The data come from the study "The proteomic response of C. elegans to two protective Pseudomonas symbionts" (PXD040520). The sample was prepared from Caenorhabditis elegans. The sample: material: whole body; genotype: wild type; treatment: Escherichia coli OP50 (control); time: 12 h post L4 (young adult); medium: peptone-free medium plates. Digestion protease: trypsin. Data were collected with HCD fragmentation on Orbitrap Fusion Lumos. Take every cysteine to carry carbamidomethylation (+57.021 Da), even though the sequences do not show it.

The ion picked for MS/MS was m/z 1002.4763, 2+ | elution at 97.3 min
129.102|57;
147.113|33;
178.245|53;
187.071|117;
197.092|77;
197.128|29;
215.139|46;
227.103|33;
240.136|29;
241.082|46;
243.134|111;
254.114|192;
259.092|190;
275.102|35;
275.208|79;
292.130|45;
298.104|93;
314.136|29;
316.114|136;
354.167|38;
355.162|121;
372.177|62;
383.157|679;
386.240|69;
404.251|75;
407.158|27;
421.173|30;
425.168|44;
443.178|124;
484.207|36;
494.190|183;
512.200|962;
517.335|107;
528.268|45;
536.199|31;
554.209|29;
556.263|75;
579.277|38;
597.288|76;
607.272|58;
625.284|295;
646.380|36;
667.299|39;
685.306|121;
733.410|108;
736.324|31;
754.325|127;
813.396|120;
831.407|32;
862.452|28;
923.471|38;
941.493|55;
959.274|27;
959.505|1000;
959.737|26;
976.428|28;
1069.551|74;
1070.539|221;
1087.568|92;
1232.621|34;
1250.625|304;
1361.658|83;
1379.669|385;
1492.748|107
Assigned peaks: y1-H2O 129.102 | y1 147.113 | internal GE 187.071 | b2 197.092 | internal EI-CO 215.139 | internal PE 227.103 | internal EE-H2O 241.082 | internal EI 243.134 | b3 254.114 | internal EE 259.092 | y2 275.208 | internal YQ 292.130 | internal GEE-H2O 298.104 | internal PES 314.136 | internal GEE 316.114 | internal EEI-H2O 354.167 | a4 355.162 | internal EEI 372.177 | b4 383.157 | y3-H2O 386.240 | y3 404.251 | internal EYQ 421.173 | internal PESE 443.178 | a5 484.207 | b5-H2O 494.190 | b5 512.200 | y4 517.335 | internal PESEI 556.263 | a6 597.288 | b6-H2O 607.272 | b6 625.284 | y5 646.380 | internal PESEIE 685.306 | y6 733.410 | b7 754.325 | y7 862.452 | y8-H2O 941.493 | y8 959.505 | y9-H2O 1069.551 | y9-NH3 1070.539 | y9 1087.568 | y10-H2O 1232.621 | y10 1250.625 | y11-H2O 1361.658 | y11 1379.669 | y12 1492.748
Proposed peptides:
  VN[Ammonia-loss]GEEIEYQPESEIEKK | 75%
  something else | 25%
Precursor neutral mass: 2002.938 Da